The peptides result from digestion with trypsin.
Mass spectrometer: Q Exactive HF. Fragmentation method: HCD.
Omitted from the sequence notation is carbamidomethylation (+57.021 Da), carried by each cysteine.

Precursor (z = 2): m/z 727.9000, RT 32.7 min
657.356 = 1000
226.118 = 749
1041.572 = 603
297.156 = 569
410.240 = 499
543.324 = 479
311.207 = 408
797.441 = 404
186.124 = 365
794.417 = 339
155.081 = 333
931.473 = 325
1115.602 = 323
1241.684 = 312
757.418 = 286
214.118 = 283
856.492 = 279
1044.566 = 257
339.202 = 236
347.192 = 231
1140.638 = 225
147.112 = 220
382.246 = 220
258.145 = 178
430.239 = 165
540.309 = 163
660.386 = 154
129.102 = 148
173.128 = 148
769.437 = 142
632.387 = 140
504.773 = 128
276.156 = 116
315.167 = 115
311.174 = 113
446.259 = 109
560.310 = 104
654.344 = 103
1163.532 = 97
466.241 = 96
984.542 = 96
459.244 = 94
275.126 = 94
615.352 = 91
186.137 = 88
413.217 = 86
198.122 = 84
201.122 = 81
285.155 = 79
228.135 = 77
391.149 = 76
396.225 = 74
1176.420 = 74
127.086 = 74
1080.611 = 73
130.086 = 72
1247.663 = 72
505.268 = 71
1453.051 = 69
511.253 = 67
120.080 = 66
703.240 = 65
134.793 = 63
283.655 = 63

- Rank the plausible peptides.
  NVTVGQVVDLPTGR, 0.99

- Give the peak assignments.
  1041.572 y10
297.156 b3-H2O
543.324 y5
797.441 b8
186.124 a2
1241.684 y12
757.418 y7
214.118 b2
856.492 y8
1140.638 y11
258.145 internal TVG
430.239 y4
315.167 b3
984.542 y9
413.217 y4-NH3
285.155 internal VGQ
396.225 b4-H2O

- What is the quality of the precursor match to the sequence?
  Calculated m/z 727.9017 implies an error of -2.4 ppm.